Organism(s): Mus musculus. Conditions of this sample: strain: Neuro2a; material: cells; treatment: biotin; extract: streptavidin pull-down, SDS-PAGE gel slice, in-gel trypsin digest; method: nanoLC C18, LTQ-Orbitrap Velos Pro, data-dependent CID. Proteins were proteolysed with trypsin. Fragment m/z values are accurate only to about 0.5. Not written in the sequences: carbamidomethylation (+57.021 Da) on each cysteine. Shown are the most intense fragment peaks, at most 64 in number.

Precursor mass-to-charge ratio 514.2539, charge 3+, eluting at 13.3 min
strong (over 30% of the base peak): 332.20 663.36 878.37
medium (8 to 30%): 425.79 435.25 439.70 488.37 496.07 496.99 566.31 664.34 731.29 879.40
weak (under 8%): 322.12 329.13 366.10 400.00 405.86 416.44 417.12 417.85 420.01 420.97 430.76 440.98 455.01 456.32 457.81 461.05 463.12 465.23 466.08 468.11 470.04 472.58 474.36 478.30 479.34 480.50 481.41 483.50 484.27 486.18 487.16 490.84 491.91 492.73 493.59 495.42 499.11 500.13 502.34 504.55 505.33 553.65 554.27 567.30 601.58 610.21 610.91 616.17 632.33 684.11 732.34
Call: KAESAEDFPMLFR, high, 99%
Mass error: +0.5 ppm
Explained intensity: 66%
Bond coverage: 7 of 12
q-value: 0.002
From protein: Acetyl-CoA carboxylase 2 (Acacb, E9Q4Z2)
Observed mass: 1539.740 Da
Stretches of unproven order: K1-E3, S4-A5, E6-D7, F12-R13
Assigned peaks: y5(2+) at 332.20 | y5 at 663.36 | b8 at 878.37 | b7 at 731.29 | b8(2+) at 439.70 | b9(2+) at 488.37 | y4 at 566.31 | y5 13C at 664.34 | y3 at 435.25 | b8 13C at 879.40 | b7 13C at 732.34 | y2 at 322.12 | b3 at 329.13 | b5 at 487.16 | y4 13C at 567.30 | b7(2+) at 366.10